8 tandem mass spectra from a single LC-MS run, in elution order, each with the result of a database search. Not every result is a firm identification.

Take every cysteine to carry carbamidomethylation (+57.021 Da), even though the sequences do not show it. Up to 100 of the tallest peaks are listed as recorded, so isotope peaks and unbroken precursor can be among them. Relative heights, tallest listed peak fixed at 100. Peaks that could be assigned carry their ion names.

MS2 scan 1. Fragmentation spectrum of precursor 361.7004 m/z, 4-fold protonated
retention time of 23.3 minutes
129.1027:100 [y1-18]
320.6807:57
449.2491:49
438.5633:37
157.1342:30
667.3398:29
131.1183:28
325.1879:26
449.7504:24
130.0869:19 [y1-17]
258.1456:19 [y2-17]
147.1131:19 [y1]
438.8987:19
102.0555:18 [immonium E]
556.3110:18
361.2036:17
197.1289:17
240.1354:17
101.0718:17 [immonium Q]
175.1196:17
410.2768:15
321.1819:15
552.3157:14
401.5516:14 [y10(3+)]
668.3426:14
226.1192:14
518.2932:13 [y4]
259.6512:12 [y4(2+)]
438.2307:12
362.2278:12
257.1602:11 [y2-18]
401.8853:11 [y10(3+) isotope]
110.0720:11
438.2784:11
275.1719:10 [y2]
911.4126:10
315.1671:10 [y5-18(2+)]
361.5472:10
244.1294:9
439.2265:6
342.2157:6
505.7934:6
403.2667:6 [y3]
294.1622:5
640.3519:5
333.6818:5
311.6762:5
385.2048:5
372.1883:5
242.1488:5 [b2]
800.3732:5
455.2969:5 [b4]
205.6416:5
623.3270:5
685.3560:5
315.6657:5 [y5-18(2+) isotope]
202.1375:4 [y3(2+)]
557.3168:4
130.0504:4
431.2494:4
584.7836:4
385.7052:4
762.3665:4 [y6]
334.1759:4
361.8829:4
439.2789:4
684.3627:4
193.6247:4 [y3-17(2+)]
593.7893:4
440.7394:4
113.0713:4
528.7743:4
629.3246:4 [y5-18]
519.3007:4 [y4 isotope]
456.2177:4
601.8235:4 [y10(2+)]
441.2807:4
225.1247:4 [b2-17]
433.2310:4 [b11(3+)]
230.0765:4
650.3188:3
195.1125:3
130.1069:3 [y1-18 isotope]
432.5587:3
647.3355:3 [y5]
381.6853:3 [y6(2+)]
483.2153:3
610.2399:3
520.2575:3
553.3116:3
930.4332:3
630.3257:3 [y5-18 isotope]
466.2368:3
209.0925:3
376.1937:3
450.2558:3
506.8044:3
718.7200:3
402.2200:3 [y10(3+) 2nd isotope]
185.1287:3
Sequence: LQGK(me2)INDEDKQK [85%]
Calculated mass: 1442.7729 Da; Mass error: -0.3 ppm; Explained intensity: 33%; Neutral mass: 1442.772 Da

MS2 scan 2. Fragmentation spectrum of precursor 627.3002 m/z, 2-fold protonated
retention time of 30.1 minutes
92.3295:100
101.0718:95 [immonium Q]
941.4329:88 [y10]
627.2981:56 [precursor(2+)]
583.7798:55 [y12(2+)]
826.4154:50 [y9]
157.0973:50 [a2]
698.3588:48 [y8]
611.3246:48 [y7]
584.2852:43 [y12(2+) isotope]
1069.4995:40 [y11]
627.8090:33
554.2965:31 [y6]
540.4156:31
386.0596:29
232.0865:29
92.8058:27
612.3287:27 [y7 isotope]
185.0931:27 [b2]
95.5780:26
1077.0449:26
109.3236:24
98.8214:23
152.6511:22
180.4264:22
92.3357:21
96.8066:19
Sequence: SPQDQSGPGGAPR [99%]
Calculated mass: 1252.5796 Da; Mass error: +5.0 ppm; Explained intensity: 60%; Neutral mass: 1252.586 Da

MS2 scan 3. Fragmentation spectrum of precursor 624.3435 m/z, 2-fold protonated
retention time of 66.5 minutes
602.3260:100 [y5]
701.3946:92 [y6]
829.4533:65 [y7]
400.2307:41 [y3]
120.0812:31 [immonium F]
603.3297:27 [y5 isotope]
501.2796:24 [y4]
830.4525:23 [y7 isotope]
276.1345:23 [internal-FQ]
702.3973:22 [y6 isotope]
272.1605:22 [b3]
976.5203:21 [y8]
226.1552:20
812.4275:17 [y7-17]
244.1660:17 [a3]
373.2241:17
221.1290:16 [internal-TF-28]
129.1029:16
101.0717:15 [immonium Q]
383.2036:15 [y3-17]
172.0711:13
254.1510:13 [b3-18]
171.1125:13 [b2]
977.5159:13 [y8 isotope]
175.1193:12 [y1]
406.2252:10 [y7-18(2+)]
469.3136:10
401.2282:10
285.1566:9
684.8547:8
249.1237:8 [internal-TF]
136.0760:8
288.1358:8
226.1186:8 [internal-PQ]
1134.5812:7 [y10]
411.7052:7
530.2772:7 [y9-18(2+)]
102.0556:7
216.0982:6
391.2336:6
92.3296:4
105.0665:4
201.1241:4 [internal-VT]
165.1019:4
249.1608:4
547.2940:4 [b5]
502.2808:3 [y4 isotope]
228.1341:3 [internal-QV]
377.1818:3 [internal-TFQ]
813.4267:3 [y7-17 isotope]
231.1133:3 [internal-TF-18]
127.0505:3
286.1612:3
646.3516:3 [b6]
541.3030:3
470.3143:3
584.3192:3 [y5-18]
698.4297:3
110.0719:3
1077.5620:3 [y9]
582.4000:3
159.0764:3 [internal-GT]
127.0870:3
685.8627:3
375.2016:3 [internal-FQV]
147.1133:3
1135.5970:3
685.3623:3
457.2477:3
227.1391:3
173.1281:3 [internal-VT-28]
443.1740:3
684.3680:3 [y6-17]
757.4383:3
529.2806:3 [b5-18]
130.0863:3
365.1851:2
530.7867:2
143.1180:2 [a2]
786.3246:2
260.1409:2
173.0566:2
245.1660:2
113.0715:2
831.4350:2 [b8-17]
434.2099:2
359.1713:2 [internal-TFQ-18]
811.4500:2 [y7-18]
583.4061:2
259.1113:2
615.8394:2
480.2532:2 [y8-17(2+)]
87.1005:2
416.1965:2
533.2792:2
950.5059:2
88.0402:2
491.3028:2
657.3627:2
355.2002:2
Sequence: LGTFQVTTPQR [99%]
Calculated mass: 1246.6670 Da; Mass error: +4.4 ppm; Explained intensity: 74%; Neutral mass: 1246.672 Da

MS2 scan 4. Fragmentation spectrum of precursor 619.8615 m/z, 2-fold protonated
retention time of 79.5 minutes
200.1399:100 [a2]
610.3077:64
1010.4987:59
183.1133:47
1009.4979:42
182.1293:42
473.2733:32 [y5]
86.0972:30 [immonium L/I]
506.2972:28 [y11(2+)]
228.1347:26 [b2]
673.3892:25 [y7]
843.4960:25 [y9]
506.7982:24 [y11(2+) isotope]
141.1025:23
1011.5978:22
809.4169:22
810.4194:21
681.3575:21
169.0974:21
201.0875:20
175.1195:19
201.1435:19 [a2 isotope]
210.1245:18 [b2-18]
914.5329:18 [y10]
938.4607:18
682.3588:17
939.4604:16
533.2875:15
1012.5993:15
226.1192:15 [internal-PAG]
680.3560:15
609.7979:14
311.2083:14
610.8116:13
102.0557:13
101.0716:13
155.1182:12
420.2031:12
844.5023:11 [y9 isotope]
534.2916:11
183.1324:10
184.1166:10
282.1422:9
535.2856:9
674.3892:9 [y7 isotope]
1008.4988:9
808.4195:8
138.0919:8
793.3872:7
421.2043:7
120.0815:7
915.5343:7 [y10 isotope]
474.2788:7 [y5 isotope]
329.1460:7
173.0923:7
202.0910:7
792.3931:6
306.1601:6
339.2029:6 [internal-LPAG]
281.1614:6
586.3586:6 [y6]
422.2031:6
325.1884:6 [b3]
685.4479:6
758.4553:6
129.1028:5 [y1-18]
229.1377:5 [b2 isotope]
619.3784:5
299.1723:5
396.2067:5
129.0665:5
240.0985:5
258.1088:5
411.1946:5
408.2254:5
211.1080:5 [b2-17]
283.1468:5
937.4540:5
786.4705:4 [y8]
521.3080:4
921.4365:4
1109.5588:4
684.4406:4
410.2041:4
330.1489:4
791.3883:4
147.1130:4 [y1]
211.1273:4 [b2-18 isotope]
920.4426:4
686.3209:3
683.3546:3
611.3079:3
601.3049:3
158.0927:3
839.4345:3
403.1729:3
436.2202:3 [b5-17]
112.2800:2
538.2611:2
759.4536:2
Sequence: NLPAGISLPASAK [99%]
Calculated mass: 1237.7030 Da; Mass error: +4.4 ppm; Explained intensity: 34%; Neutral mass: 1237.708 Da

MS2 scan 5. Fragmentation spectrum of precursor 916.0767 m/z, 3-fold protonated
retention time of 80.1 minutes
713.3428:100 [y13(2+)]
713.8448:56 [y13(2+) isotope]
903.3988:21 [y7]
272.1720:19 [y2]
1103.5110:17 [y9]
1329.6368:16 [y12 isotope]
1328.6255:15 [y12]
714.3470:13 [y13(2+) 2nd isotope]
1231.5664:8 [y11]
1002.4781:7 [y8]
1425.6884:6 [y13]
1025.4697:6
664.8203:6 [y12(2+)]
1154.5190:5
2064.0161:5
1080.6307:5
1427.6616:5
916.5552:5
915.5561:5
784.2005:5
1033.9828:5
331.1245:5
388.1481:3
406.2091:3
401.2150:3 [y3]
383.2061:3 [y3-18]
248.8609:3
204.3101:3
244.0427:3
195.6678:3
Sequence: ANEGAEFQAEDASPPGATVCVQDEPR picked at isotope +1 [80%]; else AN(deam)EGAEFQAEDASPPGATVCVQDEPR [5%]
A deamidated peptide is hard to tell from a heavier isotope of the unmodified one.
Neutral mass: 2745.208 Da (M+1 peak)

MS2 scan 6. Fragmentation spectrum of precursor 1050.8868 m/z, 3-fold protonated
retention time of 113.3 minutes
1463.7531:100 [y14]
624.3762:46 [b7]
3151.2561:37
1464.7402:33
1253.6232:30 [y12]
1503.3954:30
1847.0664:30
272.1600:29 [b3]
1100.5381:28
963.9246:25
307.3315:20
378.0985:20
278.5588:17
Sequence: LSALAPAPAPVEQEAELPLAAENDEPAPALR [60%]
Neutral mass: 3149.639 Da

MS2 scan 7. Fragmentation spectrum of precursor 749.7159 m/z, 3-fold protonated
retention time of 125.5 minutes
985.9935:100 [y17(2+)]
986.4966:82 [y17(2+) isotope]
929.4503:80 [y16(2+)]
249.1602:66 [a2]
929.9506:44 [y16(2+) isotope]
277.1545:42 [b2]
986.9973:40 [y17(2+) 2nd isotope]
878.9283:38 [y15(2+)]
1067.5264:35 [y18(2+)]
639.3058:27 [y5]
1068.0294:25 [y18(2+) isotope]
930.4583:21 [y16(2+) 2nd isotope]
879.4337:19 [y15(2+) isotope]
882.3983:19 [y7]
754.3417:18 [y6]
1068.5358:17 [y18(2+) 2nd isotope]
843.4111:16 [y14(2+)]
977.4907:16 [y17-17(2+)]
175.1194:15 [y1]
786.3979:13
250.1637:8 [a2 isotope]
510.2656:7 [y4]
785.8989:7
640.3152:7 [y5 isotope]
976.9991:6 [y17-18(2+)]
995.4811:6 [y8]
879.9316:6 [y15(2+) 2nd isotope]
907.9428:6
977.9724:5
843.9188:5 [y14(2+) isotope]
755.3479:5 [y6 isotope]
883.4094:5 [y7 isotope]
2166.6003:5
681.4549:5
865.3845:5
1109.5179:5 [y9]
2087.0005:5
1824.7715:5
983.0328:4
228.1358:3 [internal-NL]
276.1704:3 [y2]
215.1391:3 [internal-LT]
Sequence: IYLTADNLVLNLQDESFTR with a sodium ion in place of a proton (+21.982 Da) (unlocalised) [90%]
Neutral mass: 2246.126 Da

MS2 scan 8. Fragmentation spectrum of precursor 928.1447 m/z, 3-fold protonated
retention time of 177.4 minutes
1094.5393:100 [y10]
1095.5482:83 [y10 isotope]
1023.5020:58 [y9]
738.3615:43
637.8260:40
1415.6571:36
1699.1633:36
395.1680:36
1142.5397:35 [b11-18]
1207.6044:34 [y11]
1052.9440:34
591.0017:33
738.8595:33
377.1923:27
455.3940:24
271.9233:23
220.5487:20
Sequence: QAQFDIAVASEIMAVLALTDSLTDMK picked at isotope +1 [60%]
Neutral mass: 2781.412 Da (M+1 peak)

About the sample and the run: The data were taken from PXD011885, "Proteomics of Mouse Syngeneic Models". Biological source: Mus musculus. The protein sample was treated with trypsin for digestion. Instrument used: Q Exactive. Fragmentation used: HCD.